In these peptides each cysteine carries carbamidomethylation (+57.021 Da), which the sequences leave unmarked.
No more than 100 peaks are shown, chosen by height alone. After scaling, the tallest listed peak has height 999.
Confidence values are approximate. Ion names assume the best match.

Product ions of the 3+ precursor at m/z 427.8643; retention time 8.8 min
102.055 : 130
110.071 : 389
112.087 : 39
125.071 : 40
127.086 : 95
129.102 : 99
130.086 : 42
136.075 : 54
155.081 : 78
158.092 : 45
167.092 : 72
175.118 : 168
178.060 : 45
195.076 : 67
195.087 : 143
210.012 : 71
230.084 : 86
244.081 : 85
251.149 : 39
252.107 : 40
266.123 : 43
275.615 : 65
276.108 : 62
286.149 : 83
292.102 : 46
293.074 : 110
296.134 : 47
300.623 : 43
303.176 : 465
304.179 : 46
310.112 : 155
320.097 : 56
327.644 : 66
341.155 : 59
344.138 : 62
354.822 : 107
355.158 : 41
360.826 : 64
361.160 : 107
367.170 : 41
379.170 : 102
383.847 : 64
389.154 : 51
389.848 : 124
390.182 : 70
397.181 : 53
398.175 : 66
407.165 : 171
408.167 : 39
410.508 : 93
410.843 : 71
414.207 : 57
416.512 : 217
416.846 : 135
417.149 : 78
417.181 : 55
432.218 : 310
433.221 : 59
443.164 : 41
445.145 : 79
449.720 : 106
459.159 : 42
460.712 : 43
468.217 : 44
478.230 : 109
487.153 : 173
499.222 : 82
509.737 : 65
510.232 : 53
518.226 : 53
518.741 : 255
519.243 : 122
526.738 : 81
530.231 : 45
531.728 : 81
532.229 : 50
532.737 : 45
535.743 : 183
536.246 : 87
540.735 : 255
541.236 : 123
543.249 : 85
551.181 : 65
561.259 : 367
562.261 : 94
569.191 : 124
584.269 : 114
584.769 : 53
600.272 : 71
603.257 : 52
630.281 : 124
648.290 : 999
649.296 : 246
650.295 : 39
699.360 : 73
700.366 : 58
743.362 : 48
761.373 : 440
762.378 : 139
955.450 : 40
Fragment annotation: 175.118 (y1 +R) | 303.176 (y2 +Q) | 432.218 (y3 +E) | 561.259 (y4 +E) | 648.290 (y5 +S) | 761.373 (y6 +L) | 449.720 (y7^2+ +H) | 955.450 (y8 +G) | 478.230 (y8^2+) | 535.743 (y9^2+ +D) | 584.269 (y10^2+ +P) | 389.848 (y10^3+) | 158.092 (y1-17) | 286.149 (y2-17) | 414.207 (y3-18) | 543.249 (y4-18) | 630.281 (y5-18) | 743.362 (y6-18) | 526.738 (y9-18^2+) | 195.076 (b2-17) | 167.092 (int(GH-28)) | 195.087 (int(GH)) | 251.149 (int(HL)) | 310.112 (int(DGH)) | 407.165 (int(PDGH)) | 102.055 (immonium E) | 110.071 (immonium H) | 112.087 (immonium R-17) | 304.179 (y2 isotope) | 390.182 (y10^3+ isotope) | 408.167 (int(PDGH) isotope) | 433.221 (y3 isotope) | 536.246 (y9^2+ isotope) | 562.261 (y4 isotope) | 584.769 (y10^2+ isotope) | 649.296 (y5 isotope) | 650.295 (y5 2nd isotope) | 762.378 (y6 isotope)
Best candidate: NPDGHLSEEQR (prob. 99%)
Mods: none
Precursor error: -2.7 ppm
Backbone bonds with an ion: 10 of 10
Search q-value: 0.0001
Observed mass: 1280.571 Da
Specificity: one end was not made by the enzyme
Residues the ladder does not order: none

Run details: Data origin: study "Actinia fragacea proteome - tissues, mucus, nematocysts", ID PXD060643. The sample derives from Actinia fragacea. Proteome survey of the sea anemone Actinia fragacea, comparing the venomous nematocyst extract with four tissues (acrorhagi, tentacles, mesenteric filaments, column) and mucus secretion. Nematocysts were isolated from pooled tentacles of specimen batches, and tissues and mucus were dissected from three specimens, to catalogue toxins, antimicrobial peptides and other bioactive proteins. Enzyme: trypsin. These are HCD spectra acquired on Q Exactive HF.